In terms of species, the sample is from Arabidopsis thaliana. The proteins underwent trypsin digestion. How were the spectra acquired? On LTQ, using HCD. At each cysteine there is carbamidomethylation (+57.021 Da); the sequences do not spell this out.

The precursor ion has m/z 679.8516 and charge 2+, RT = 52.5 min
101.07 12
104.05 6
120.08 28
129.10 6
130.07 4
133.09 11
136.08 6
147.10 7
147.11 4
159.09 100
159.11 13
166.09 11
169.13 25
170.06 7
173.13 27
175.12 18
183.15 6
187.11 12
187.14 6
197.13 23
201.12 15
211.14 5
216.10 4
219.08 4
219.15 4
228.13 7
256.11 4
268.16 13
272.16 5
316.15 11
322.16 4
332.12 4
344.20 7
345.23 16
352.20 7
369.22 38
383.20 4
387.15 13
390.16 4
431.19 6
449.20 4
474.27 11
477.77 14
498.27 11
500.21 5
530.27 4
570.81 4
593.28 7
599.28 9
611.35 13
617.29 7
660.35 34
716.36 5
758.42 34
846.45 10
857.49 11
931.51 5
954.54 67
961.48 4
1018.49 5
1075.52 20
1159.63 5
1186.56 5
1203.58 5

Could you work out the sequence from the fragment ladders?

Precursor record: m/z 679.8516 | charge 2+ | neutral mass 1357.689 Da.

Starting from water plus a proton (19.018), the y series reads from the C-terminus:
y1 175.12: +156.10 = R
y3 369.22: +194.10 = a gap that may be G + H, or P + P (this step gives no order)
y4 498.27: +129.05 = E
y5 611.35: +113.08 = L/I
y6 758.42: +147.07 = F
y7 857.49: +99.07 = V
y8 954.54: +97.05 = P
Step from the last y ion to MH+: 404.16 = a stretch that the mass alone does not identify

Reading, N- to C-terminus: {404.16}PVFLE{194.10}R (unresolved stretches are given as masses). L stands for leucine or isoleucine, which have the same mass.

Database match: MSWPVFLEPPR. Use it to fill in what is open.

The gap of 404.16 is MSW, calculated 404.152.
The gap of 194.10 is PP, calculated 194.106.
Whole peptide: calculated 1357.685 Da, measured 1357.689.

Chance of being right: 99%
Matched peaks: 159.09 = imm(W), 954.54 = y8, 369.22 = y3, 758.42 = y6, 120.08 = imm(F), 169.13 = internal PV-CO, 197.13 = internal PV, 175.12 = y1, 477.77 = y8^2, 611.35 = y5, 387.15 = b3-H2O, 498.27 = y4, 857.49 = y7, 344.20 = internal PVF, 352.20 = y3-NH3, 104.05 = imm(M), 383.20 = internal WPV, 570.81 = y9^2, 219.08 = b2